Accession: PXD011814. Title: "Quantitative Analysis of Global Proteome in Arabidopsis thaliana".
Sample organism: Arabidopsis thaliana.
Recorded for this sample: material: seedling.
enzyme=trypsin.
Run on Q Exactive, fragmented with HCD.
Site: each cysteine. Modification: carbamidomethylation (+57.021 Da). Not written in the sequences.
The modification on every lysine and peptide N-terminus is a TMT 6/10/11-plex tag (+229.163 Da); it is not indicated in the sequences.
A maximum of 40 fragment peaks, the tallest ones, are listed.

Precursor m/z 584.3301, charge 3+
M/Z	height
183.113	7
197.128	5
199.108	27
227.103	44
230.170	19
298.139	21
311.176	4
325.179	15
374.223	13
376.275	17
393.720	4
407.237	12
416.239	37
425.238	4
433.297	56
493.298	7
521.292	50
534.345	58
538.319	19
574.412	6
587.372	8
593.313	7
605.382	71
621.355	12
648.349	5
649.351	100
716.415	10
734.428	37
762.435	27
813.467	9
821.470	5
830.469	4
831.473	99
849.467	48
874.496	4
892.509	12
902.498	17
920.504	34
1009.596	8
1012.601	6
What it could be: {"SGFQISAPEATGK": "firm, 99%"}
PTMs: only the fixed ones; Mass error: +1.0 ppm; Bonds covered: 11 of 12; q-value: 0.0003; Order taken from the database: S1-G2
Fragment ions: 199.108 [int PE-CO], 227.103 [int PE], 230.170 [cleaved tag], 298.139 [int APE], 374.223 [b2], 376.275 [y1], 407.237 [y6-H2O++], 416.239 [y6++], 433.297 [y2], 493.298 [a3], 521.292 [b3], 534.345 [y3], 587.372 [y4-H2O], 605.382 [y4], 621.355 [a4], 649.351 [b4], 716.415 [y5-H2O], 734.428 [y5], 762.435 [b5], 813.467 [y6-H2O], 821.470 [a6], 831.473 [y6], 849.467 [b6], 892.509 [a7], 920.504 [b7]